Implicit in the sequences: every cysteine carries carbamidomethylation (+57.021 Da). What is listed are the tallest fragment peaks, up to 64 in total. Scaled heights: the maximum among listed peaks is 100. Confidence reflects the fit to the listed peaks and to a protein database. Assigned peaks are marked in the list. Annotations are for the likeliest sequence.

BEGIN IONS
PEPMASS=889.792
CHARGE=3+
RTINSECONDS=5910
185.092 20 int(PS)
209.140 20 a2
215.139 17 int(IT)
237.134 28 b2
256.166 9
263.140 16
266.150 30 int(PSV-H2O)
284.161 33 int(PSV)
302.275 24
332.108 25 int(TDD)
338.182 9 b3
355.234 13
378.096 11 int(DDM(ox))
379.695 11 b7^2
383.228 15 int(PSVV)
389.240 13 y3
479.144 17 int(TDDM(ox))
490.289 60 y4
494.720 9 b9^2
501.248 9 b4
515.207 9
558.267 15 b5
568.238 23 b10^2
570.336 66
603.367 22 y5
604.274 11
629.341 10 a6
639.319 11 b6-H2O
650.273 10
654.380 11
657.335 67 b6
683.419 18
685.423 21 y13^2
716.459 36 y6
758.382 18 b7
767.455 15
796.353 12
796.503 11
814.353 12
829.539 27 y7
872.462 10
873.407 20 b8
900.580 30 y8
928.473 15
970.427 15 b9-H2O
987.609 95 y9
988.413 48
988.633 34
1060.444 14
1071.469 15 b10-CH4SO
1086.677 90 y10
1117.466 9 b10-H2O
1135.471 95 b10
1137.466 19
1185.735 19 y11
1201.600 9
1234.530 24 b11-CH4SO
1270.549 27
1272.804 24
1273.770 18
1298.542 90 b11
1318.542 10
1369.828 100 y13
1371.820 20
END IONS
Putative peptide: HVTYGVTDDM(ox)YPSVVSALLITLEK, 99%
Modified residues: oxidation on M10; Theoretical neutral mass: 2666.3513 Da; Explained intensity: 71%; Backbone bonds with an ion: 19 of 23; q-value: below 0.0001; Source protein: Globin domain-containing protein (Esi_0341_0029, D7FYD1); Measured neutral mass: 2666.354 Da; Residues the ladder does not order: H1-V2, P12-S13, L22-K24

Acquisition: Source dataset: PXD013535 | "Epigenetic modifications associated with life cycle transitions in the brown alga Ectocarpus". The sample is from Ectocarpus siliculosus. The sample: strain: Ec32; material: histones from isolated nuclei; extract: acid-extracted histones, SDS-PAGE gel band, protease digest. Proteins were cut into peptides with trypsin. The fragmentation method was HCD, and the measurements were made on Q Exactive HF-X.